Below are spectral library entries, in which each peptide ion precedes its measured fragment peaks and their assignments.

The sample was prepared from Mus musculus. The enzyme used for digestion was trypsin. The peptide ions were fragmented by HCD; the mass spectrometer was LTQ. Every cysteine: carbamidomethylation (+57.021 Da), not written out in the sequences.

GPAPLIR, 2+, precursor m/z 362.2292
{136.075, 7}
{141.102, 5} int PA-CO
{147.112, 1}
{154.086, 2}
{155.081, 52} b2
{156.113, 1}
{157.108, 1} y1-H2O
{158.092, 1} y1-NH3
{169.097, 5} int PA
{175.118, 18} y1
{183.149, 4} int PL-CO
{198.123, 4} a3
{208.107, 1} b3-H2O
{211.143, 6} int PL
{226.118, 9} b3
{232.075, 6}
{235.118, 2}
{249.673, 16} y4++
{250.085, 5}
{267.115, 2}
{271.176, 5} y2-NH3
{282.180, 2} int APL
{288.202, 8} y2
{303.160, 1}
{324.227, 2} int PLI
{333.717, 2} y6++
{384.259, 1} y3-NH3
{391.716, 2}
{401.286, 11} y3
{481.312, 7} y4-NH3
{498.300, 2}
{498.338, 100} y4
{552.350, 2} y5-NH3
{569.375, 50} y5
{579.358, 3}
Estimated probability: 0.99

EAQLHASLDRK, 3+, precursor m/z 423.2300
{136.076, 19}
{141.102, 8}
{152.111, 16} y2++
{154.086, 41}
{155.082, 100}
{161.184, 8}
{171.113, 8}
{172.097, 13}
{173.093, 11} a2
{175.119, 12}
{183.077, 41} b2-H2O
{196.145, 9}
{197.129, 22}
{200.103, 16} int AQ
{209.104, 16} int HA
{251.151, 33} int LH
{266.166, 7} y4++
{272.136, 7} int DR
{285.469, 7}
{303.214, 21} y2
{311.136, 26} b3-H2O
{322.188, 11} int LHA
{349.683, 16}
{362.182, 27}
{400.231, 9} y3-H2O
{404.725, 10} y7-H2O++
{413.730, 56} y7++
{418.241, 26} y3
{433.221, 9}
{452.755, 9}
{455.909, 8}
{470.272, 21} y8++
{490.259, 14}
{495.924, 9}
{507.365, 9}
{525.791, 44} y9-NH3++
{531.326, 16} y4
{561.301, 12} y10-NH3++
{562.781, 8}
{569.819, 12} y10++
{600.350, 11} y5-H2O
{618.357, 59} y5
{671.381, 9} y6-H2O
{689.395, 72} y6
{808.007, 9}
{826.453, 10} y7
Estimated probability: 0.99

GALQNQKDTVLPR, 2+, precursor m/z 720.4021
{130.086, 8}
{131.118, 8}
{147.113, 12}
{167.093, 7}
{175.119, 19} y1
{195.087, 9}
{197.103, 14}
{197.128, 11}
{208.072, 13}
{225.098, 100}
{226.084, 7}
{242.150, 59} b3
{243.109, 16} int QN
{255.145, 18} y2-NH3
{259.176, 17}
{262.139, 13}
{272.171, 73} y2
{336.130, 7}
{354.141, 30}
{370.208, 9} b4
{375.223, 9}
{385.255, 44} y3
{467.225, 10} b5-NH3
{469.168, 10}
{484.252, 11} b5
{484.324, 15} y4
{490.251, 7}
{535.801, 18} y9++
{582.313, 14}
{585.371, 72} y5
{590.825, 30} y10-H2O++
{591.318, 38} y10-NH3++
{595.284, 7} b6-NH3
{599.830, 19} y10++
{612.310, 7} b6
{644.780, 8}
{656.372, 44} y11++
{676.779, 9}
{688.295, 16}
{691.893, 7} y12++
{700.398, 66} y6
{702.882, 8}
{711.395, 8} precursor-H2O++
{711.888, 31} precursor-NH3++
{828.493, 72} y7
{855.430, 14} b8
{907.422, 13}
{939.528, 9} y8-NH3
{956.553, 49} y8
{971.419, 11}
{994.479, 7}
{1021.442, 7}
{1022.450, 15}
{1053.568, 32} y9-NH3
{1070.595, 98} y9
{1086.448, 18}
{1133.478, 9}
{1151.491, 23}
{1164.595, 12}
{1168.632, 10} b11
{1181.627, 19} y10-NH3
{1197.479, 7}
{1198.653, 34} y10
{1215.491, 20}
Estimated probability: 0.99

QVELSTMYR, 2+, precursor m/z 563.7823
{136.075, 3} imm. Y
{138.091, 5}
{155.118, 5}
{158.092, 2} y1-NH3
{173.128, 1} int LS-CO
{175.119, 16} y1
{182.129, 47}
{183.113, 47} int LS-H2O
{197.128, 5}
{200.139, 31} a2
{201.123, 4} int LS
{206.092, 2}
{210.123, 22} b2-H2O
{211.107, 17} b2-NH3
{215.139, 4} int EL-CO
{225.123, 2} int EL-H2O
{228.134, 8} b2
{229.118, 1} int VE
{243.133, 3} int EL
{284.160, 1}
{295.111, 1} int MY
{302.116, 2}
{311.143, 2}
{311.171, 1}
{312.155, 5}
{321.155, 10} y2-NH3
{338.182, 11} y2
{339.166, 15} b3-H2O
{340.150, 14} b3-NH3
{357.176, 4} b3
{377.181, 1} y6-NH3++
{395.191, 3}
{413.203, 2}
{423.201, 2}
{424.255, 1}
{425.238, 2}
{452.196, 4} y3-NH3
{452.249, 4} b4-H2O
{453.234, 2} b4-NH3
{469.222, 12} y3
{526.239, 1}
{540.267, 1} b5-NH3
{544.243, 1}
{545.770, 3}
{552.258, 2} y4-H2O
{553.242, 1} y4-NH3
{554.775, 38} precursor-H2O++
{570.270, 30} y4
{613.275, 1}
{621.280, 7}
{622.319, 2}
{639.290, 3} y5-H2O
{640.275, 2} y5-NH3
{640.329, 1} b6-H2O
{657.301, 83} y5
{752.375, 2} y6-H2O
{753.360, 2} y6-NH3
{770.385, 50} y6
{813.445, 1}
{855.405, 1}
{881.417, 14} y7-H2O
{899.427, 100} y7
{909.412, 2}
{998.496, 10} y8
Estimated probability: 0.99